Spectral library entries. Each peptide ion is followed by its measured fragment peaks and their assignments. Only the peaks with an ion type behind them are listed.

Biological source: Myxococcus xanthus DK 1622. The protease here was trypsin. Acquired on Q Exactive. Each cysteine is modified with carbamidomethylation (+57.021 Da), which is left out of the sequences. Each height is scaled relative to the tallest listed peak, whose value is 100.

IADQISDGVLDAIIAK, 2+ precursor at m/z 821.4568
1457.785 <4> (y14)
1214.702 <25> (y12)
1101.614 <100> (y11)
1014.583 <26> (y10)
899.561 <22> (y9)
842.540 <6> (y8)
725.349 <4> (b7-H2O)
662.872 <4> (y13-H2O++)
630.383 <13> (y6)
541.297 <11> (b5)
515.359 <17> (y5)
513.304 <14> (a5)
444.317 <12> (y4)
428.214 <58> (b4)
413.239 <10> (LDAI internal)
411.185 <4> (b4-NH3)
400.219 <11> (a4)
357.177 <14> (DQI internal)
331.234 <24> (y3)
315.130 <38> (ADQ internal)
300.155 <33> (b3)
244.093 <51> (DQ internal)
242.149 <4> (QI internal)
227.176 <4> (II internal)
218.150 <27> (y2)
201.123 <5> (y2-NH3)
200.139 <4> (y2-H2O)
187.071 <4> (AD internal)
185.129 <50> (b2)
157.134 <18> (a2)
147.113 <20> (y1)
130.087 <6> (y1-NH3)
129.102 <13> (y1-H2O)
Confidence: near certain, 99%

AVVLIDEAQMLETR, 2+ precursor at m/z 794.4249
1318.673 <28> (y11)
1205.582 <63> (y10)
1092.499 <89> (y9)
977.469 <22> (y8)
848.430 <28> (y7)
777.385 <18> (y6)
649.328 <8> (y5)
518.292 <7> (y4)
405.208 <16> (y3)
383.268 <40> (b4)
355.270 <7> (a4)
276.166 <23> (y2)
270.181 <100> (b3)
213.160 <19> (VL internal)
185.165 <16> (VL-CO internal)
175.119 <34> (y1)
171.113 <78> (b2)
143.118 <28> (a2)
Confidence: near certain, 99%

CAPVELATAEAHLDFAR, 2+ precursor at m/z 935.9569
1639.844 <47> (y15)
1542.785 <13> (y14)
1443.721 <51> (y13)
1425.707 <8> (y13-H2O)
1314.680 <59> (y12)
1296.678 <3> (y12-H2O)
1250.577 <3> (b12)
1201.595 <100> (y11)
1183.577 <6> (y11-H2O)
1130.560 <88> (y10)
1029.510 <48> (y9)
958.476 <39> (y8)
855.945 <3> (y16++)
829.430 <37> (y7)
820.424 <75> (y15++)
811.424 <18> (y7-H2O)
758.396 <25> (y6)
741.362 <8> (b7)
722.366 <15> (y13++)
670.324 <14> (b6)
657.843 <8> (y12++)
642.326 <7> (a6)
621.337 <13> (y5)
557.238 <20> (b5)
539.229 <3> (b5-H2O)
529.243 <5> (a5)
510.293 <19> (PVELA internal)
508.250 <15> (y4)
439.256 <38> (PVEL internal)
428.195 <16> (b4)
400.201 <12> (a4)
397.208 <9> (APVE internal)
393.224 <37> (y3)
329.127 <30> (b3)
326.171 <88> (PVE internal)
232.075 <43> (b2)
204.080 <52> (a2)
197.129 <39> (PV internal)
175.119 <13> (y1)
169.134 <53> (PV-CO internal)
133.043 <9> (a1)
Confidence: near certain, 99%

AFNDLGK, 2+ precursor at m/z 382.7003
693.358 <8> (y6)
546.289 <29> (y5)
529.262 <8> (y5-NH3)
432.244 <7> (y4)
400.182 <2> (NDLG internal)
377.147 <5> (FND internal)
343.161 <5> (NDL internal)
317.218 <15> (y3)
230.077 <12> (ND internal)
219.113 <7> (b2)
204.135 <24> (y2)
191.118 <67> (a2)
187.107 <2> (y2-NH3)
186.124 <4> (y2-H2O)
147.113 <16> (y1)
130.086 <8> (y1-NH3)
129.103 <19> (y1-H2O)
120.081 <100> (immonium F)
88.040 <2> (immonium D)
87.056 <5> (immonium N)
86.097 <43> (immonium L/I)
84.081 <13> (immonium K-NH3)
Confidence: near certain, 99%